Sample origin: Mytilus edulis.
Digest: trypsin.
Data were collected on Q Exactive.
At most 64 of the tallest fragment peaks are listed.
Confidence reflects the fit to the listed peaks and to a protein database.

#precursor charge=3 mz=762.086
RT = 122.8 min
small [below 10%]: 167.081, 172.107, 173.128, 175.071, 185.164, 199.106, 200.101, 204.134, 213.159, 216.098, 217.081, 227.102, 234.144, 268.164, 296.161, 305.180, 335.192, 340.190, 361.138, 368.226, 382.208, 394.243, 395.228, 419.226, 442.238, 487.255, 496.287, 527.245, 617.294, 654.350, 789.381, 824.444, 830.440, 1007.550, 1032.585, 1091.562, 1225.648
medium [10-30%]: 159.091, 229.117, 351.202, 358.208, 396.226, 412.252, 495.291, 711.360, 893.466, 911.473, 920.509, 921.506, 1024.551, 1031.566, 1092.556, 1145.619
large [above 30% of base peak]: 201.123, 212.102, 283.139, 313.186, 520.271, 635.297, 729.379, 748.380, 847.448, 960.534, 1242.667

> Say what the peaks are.
172.107 a2, 173.128 int VT-CO, 185.164 int IV-CO, 200.101 b2, 201.123 int VT, 204.134 y2, 212.102 int PN, 213.159 int IV, 216.098 int TN, 217.081 int TD, 229.117 int DL, 283.139 int PNA, 296.161 b3-NH3, 305.180 y3, 313.186 b3, 394.243 b4-H2O, 395.228 b4-NH3, 396.226 int LPNA, 412.252 b4, 419.226 y4, 495.291 b5-H2O, 520.271 y5, 617.294 y6-H2O, 635.297 y6, 711.360 b7-H2O, 729.379 b7, 748.380 y7, 824.444 b8-H2O, 847.448 y8, 911.473 b9-H2O, 960.534 y9, 1024.551 b10-H2O, 1031.566 y10, 1145.619 y11, 1225.648 y12-NH3, 1242.667 y12

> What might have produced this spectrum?
QAIVTTDLSLPNAIVLDTNTGK, probability 99%

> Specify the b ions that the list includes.
b2, b3, b4 and b7.

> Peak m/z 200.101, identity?
The peak at m/z 200.101 is assigned to b2, which represents the first 2 residues (QA), charge 1+.

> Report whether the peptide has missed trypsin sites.
Missed sites: 0.

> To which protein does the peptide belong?
LRP5_6 (MEDL_45091, A0A8S3TL55), residues 767 to 788.